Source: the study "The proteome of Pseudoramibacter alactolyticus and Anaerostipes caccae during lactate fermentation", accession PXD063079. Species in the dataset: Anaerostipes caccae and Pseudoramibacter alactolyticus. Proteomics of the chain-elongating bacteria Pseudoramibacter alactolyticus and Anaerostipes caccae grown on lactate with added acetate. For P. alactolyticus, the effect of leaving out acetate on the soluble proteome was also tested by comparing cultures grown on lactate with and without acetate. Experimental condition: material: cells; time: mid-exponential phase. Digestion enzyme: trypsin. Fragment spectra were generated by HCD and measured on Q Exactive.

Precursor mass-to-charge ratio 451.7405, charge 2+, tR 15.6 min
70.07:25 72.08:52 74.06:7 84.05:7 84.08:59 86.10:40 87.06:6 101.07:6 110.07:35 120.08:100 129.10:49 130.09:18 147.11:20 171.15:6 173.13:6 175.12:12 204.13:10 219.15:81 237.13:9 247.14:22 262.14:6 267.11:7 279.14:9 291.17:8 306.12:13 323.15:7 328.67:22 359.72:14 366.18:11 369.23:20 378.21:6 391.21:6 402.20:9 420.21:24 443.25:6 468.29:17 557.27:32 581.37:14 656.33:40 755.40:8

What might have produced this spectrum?
FVVHESGK
How sure: 99%

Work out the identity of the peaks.
72.08 [imm V]; 84.05 [imm E-H2O]; 84.08 [imm K-NH3]; 110.07 [imm H]; 120.08 [imm F]; 129.10 [y1-H2O+]; 130.09 [y1-NH3+]; 147.11 [y1+]; 204.13 [y2+]; 219.15 [a2+]; 237.13 [internal VH]; 247.14 [b2+]; 267.11 [internal HE]; 279.14 [y5++]; 291.17 [y3+]; 328.67 [y6++]; 366.18 [internal VHE]; 378.21 [y7++]; 402.20 [y4-H2O+]; 420.21 [y4+]; 557.27 [y5+]; 656.33 [y6+]; 755.40 [y7+]
Another precursor seems to contribute: QGHIVPPR, 2+, precursor 452.26. Ions: 175.12 [y1+]; 323.15 [b3+]; 369.23 [y3+]; 468.29 [y4+]; 581.37 [y5+]